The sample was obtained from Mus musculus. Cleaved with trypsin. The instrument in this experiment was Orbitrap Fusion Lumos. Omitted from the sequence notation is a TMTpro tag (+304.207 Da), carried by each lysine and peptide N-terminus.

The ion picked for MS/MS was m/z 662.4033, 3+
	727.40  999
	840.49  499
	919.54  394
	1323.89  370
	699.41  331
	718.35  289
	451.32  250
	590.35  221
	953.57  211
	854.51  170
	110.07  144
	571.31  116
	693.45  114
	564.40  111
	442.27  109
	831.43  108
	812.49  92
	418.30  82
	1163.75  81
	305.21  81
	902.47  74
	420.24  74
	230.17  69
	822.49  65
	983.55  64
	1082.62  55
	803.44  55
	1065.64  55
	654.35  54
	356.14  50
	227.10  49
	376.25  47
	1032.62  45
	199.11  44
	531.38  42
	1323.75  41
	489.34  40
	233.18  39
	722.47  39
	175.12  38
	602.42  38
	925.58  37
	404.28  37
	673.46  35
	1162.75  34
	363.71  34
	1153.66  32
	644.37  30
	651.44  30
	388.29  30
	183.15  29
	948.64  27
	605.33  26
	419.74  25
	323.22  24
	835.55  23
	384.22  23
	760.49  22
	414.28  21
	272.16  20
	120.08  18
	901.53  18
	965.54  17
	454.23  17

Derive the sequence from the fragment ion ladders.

A precursor at m/z 662.4033 with charge 3+ means a neutral mass of 1984.188 Da.

y fragments, read from the C-terminus, starting with one water and one proton (19.018):
y1 451.32: +432.30 = K(+304.21)
y2 564.40: +113.08 = L/I
y3 693.45: +129.05 = E
y4 822.49: +129.04 = E
y5 919.54: +97.05 = P
y6 1032.62: +113.08 = L/I
The gap from the last y ion to the whole peptide (MH+) is 952.58, which corresponds to an unresolved gap

Beginning at a proton (1.007), read the b ions from the N-terminus:
b1 404.28: +403.27 = V with the terminal +304.21
b ion 590.35: +186.07 = a gap that could be W, or A + D, or E + G
b ion 727.40: +137.05 = H
b ion 840.49: +113.09 = L/I
b ion 953.57: +113.08 = L/I

So far the sequence reads V(186.07 Da)HLLLPEELK, with masses in place of the unread parts. L stands for leucine or isoleucine, which have the same mass.

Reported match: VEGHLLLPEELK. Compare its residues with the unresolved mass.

The gap of 186.07 is EG, calculated 186.064.
Peptide mass: 1984.185 Da (calculated).

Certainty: 0.99
Interpreted peaks: b4 at 727.40; b5 at 840.49; y5 at 919.54; a4 at 699.41; y1 at 451.32; b3 at 590.35; b6 at 953.57; Imm-H at 110.07; y3 at 693.45; y2 at 564.40; a5 at 812.49; whole tag at 305.21; y4 at 822.49; int. PEE at 356.14; int. PE at 227.10; y6 at 1032.62; int. PE-CO at 199.11; a6 at 925.58; b1 at 404.28; y5-H2O at 901.53